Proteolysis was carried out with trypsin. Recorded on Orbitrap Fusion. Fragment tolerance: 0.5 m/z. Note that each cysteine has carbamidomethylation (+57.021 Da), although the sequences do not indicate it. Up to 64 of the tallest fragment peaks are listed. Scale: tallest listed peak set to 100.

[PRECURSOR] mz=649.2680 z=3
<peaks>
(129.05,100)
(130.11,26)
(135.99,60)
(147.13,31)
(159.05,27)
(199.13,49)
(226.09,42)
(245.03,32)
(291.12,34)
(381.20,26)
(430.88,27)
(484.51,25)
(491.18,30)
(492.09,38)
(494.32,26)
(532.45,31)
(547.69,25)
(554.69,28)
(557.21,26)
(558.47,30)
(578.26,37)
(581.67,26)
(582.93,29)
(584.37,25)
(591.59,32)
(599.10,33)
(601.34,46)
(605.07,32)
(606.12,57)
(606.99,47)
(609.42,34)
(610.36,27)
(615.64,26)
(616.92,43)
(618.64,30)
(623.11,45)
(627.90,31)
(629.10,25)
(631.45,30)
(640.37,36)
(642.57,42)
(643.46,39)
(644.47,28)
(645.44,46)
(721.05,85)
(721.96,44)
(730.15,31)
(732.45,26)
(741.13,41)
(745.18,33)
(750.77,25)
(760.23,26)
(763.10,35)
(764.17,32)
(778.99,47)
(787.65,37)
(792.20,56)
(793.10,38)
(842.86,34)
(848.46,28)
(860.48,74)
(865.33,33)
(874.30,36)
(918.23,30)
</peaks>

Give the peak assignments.
721.05 = y7, 606.12 = y6, 792.20 = y8, 623.11 = b5, 721.96 = y7 iso1, 787.65 = y15 2+, 291.12 = y3, 147.13 = y1, 491.18 = y5, 618.64 = y12 2+, 582.93 = y11 2+

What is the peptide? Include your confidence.
EENHISAEDEADDEASGK - confident

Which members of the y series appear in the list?
y1, y3, y5, y6, y7, y8, y11, y12 and y15.

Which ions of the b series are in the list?
b5.

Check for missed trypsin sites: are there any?
No missed cleavages.

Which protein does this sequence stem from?
E3 ubiquitin-protein ligase Bre1 (Bre1, Q9VRP9, Drosophila melanogaster), residues 591 to 608.